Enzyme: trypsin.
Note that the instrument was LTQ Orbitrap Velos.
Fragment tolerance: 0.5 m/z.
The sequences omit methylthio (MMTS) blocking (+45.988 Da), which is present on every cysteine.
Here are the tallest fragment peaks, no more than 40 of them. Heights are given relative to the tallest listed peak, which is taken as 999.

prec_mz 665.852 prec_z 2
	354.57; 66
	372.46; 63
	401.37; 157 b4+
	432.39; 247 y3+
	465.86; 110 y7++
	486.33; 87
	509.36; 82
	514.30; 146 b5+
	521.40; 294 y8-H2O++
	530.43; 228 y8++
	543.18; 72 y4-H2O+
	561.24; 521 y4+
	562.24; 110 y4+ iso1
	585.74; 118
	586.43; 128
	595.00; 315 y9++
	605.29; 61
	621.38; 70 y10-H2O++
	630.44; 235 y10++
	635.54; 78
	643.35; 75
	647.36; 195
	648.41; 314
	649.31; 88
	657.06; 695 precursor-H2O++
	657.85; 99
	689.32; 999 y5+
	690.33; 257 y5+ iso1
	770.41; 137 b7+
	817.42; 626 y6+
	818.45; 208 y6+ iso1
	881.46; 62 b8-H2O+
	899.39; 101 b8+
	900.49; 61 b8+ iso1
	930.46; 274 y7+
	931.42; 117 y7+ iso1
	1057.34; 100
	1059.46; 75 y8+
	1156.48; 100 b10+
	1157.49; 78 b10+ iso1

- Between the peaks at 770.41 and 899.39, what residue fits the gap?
  The match is glutamate (E): gap 128.98, residue mass 129.04.

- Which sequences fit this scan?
    AAEELKKEQER (firm, 99%)

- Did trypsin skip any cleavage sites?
  2 missed: after K6 and K7.

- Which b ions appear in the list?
  b4, b5, b7, b8 and b10.